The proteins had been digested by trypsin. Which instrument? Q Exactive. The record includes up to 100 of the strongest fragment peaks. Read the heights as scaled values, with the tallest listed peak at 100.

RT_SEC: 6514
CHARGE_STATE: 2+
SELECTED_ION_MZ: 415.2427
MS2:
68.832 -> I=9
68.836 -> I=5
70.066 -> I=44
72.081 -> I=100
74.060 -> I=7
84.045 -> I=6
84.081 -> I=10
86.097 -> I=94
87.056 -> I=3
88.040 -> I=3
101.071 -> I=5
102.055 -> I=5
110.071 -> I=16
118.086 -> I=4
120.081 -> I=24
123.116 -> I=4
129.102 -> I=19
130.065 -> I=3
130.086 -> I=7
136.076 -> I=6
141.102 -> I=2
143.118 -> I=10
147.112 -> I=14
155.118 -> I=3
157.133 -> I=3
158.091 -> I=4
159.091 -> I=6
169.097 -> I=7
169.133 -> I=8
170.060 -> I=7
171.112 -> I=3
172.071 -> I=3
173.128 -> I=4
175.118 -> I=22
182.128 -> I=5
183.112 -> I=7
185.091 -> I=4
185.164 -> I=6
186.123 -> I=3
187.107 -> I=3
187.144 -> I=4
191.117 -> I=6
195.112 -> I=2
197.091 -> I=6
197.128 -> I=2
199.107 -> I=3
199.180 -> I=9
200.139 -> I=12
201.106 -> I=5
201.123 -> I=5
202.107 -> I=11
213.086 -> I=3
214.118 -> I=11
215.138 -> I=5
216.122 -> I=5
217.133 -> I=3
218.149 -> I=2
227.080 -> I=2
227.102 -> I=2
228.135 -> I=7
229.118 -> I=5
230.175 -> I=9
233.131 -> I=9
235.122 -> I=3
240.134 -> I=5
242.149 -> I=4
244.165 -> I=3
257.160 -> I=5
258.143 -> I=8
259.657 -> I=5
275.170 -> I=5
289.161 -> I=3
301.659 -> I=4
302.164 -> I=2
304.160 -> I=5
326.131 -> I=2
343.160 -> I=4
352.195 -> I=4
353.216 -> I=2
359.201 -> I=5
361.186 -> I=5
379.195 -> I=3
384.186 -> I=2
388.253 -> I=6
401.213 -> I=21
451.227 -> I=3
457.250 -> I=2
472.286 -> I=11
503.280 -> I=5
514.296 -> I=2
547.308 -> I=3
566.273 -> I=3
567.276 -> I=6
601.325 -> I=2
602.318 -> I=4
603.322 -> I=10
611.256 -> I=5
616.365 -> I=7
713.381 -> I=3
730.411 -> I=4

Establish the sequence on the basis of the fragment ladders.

The 2+ precursor at m/z 415.2427 corresponds to a neutral mass of 828.471 Da.

Start at 19.018 (water plus a proton) and follow the y series from the C-terminus:
y1 147.112: +128.094 = K
y2 275.170: +128.058 = Q
y3 388.253: +113.083 = L/I
y4 503.280: +115.027 = D
y5 616.365: +113.085 = L/I
y6 730.411: +114.046 = N
Gap between the last y ion and the whole peptide (MH+): 99.07 = V

Assigned peptide VNLDLQK, theoretical mass 828.471 Da. Note that the steps do not separate L from I.

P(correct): 99%
Peaks accounted for: 72.081 [immonium V], 84.045 [immonium Q-NH3], 84.081 [immonium K-NH3], 86.097 [immonium L/I], 87.056 [immonium N], 88.040 [immonium D], 101.071 [immonium Q], 129.102 [y1-H2O], 130.086 [y1-NH3], 147.112 [y1], 186.123 [a2], 197.091 [b2-NH3], 214.118 [b2], 257.160 [y2-H2O], 258.143 [y2-NH3], 275.170 [y2], 343.160 [internal NLD], 388.253 [y3], 503.280 [y4], 616.365 [y5], 713.381 [y6-NH3], 730.411 [y6]